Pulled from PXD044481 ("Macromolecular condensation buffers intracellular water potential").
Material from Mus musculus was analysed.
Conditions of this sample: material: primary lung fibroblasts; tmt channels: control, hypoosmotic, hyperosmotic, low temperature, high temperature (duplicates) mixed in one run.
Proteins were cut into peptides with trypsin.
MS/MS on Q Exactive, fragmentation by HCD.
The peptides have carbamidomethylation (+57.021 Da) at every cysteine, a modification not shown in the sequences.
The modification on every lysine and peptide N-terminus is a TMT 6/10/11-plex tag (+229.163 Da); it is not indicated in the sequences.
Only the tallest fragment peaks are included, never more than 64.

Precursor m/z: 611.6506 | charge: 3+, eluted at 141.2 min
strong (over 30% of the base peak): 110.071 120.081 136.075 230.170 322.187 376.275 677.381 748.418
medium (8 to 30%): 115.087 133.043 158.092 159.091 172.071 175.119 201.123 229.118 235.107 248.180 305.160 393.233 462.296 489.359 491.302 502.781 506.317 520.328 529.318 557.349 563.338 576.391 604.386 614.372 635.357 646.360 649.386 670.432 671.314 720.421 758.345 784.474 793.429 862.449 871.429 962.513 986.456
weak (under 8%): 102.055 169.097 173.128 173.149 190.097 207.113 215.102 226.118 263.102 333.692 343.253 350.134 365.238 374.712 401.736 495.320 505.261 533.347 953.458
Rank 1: YLGNAVDLSSFDFR (near certain)
Chemical formula: C81[13C]4H126N19[15N]O25; Precursor error: -0.4 ppm; Intensity explained: 60%; Bond coverage: 11 of 13; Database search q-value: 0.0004
Peak annotations: 322.187 is y2; 677.381 is b4; 230.170 is cleaved tag; 136.075 is Y immonium; 120.081 is F immonium; 748.418 is b5; 563.338 is b3; 175.119 is y1; 201.123 is internal LS; 393.233 is b1; 506.317 is b2; 758.345 is y6; 720.421 is a5; 962.513 is b7; 986.456 is y8; 305.160 is y2-NH3; 649.386 is a4; 158.092 is y1-NH3; 871.429 is y7; 671.314 is y5; 229.118 is internal DL; 235.107 is internal SF; 172.071 is internal GN; 263.102 is internal FD; 173.128 is internal LS-CO; 215.102 is internal VD; 350.134 is internal SFD; 365.238 is a1; 207.113 is internal SF-CO